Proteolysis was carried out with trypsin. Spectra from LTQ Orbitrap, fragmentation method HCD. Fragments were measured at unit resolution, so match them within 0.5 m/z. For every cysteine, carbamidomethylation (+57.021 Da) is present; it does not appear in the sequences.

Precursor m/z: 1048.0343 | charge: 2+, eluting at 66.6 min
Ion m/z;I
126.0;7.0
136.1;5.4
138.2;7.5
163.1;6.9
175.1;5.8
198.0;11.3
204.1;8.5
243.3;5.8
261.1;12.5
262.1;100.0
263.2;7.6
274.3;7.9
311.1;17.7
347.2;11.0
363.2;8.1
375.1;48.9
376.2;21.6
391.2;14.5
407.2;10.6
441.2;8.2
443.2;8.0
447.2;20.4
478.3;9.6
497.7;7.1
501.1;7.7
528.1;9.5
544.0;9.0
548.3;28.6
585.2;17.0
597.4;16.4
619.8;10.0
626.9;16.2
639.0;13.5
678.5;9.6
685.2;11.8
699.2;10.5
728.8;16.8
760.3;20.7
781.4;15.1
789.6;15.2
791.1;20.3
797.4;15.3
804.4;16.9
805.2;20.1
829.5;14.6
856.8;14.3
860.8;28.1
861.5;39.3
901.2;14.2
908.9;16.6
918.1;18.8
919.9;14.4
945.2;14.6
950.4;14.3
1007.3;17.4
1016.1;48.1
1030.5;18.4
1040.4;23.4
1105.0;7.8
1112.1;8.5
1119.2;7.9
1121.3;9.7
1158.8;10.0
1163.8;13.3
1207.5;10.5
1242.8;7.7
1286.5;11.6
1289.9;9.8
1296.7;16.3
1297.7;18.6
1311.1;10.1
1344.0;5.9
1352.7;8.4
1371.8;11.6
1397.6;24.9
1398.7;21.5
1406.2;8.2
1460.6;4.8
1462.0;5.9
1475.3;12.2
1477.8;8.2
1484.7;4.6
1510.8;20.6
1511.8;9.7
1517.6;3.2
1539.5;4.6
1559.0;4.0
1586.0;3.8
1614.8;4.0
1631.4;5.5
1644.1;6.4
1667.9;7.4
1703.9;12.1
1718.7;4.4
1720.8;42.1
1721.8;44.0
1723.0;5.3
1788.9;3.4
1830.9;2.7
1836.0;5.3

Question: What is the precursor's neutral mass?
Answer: Take the m/z, subtract 1.00728, multiply what remains by 2, and you get 2094.054 Da.

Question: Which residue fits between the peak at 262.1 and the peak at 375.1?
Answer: With a residue mass of 113.1, leucine or isoleucine (L/I) matches the gap of 113.0.

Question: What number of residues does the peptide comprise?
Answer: Residues: 19.

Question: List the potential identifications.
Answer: {"M(ox)NLPILTANANHQLTADNK": "99%"}

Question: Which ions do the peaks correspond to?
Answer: [(243.3, "y2-H2O"), (261.1, "y2"), (262.1, "b2"), (347.2, "a3"), (375.1, "b3"), (376.2, "y3"), (447.2, "y4"), (548.3, "y5"), (585.2, "b5"), (781.4, "b7-H2O"), (1040.4, "y9"), (1207.5, "y11-H2O"), (1296.7, "y12"), (1397.6, "y13"), (1398.7, "y13 13C"), (1510.8, "y14"), (1511.8, "y14 13C"), (1720.8, "y16"), (1721.8, "y16 13C")]